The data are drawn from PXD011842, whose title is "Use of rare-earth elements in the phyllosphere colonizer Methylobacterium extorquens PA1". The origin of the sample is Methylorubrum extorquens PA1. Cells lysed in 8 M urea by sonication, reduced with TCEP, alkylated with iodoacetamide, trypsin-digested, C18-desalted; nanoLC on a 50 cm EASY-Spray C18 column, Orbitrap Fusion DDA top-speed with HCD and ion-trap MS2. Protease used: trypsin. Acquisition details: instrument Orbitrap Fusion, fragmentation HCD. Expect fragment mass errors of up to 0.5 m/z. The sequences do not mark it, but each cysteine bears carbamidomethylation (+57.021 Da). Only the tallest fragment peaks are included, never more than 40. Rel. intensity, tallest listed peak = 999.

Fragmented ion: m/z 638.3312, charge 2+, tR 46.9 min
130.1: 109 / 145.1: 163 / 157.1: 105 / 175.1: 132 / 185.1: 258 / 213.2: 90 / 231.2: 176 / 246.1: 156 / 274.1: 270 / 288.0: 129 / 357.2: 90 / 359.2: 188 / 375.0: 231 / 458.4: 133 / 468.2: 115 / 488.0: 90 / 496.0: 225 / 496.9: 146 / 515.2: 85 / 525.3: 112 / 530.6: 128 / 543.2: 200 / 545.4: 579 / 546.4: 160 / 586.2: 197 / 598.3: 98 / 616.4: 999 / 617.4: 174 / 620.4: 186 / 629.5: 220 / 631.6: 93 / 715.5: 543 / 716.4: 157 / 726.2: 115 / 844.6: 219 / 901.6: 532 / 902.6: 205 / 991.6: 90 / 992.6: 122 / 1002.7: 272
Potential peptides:
  SGETGEVASVLAR (0.99)
Formula: C52H90N16O21 | Error: +0.9 ppm | Explained intensity: 70% | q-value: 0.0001 | Organism: Methylorubrum extorquens | Precursor neutral mass: 1274.648 Da
What each peak is: [(145.1, "b2"), (157.1, "y1-H2O"), (175.1, "y1"), (246.1, "y2 or a3"), (274.1, "b3"), (357.2, "b4-H2O"), (359.2, "y3"), (375.0, "b4"), (458.4, "y4"), (543.2, "b6-H2O"), (545.4, "y5"), (546.4, "y5 isotope"), (598.3, "y6-H2O"), (616.4, "y6"), (617.4, "y6 isotope"), (629.5, "p-H2O++"), (715.5, "y7"), (716.4, "y7 isotope"), (844.6, "y8"), (901.6, "y9"), (902.6, "y9 isotope"), (1002.7, "y10")]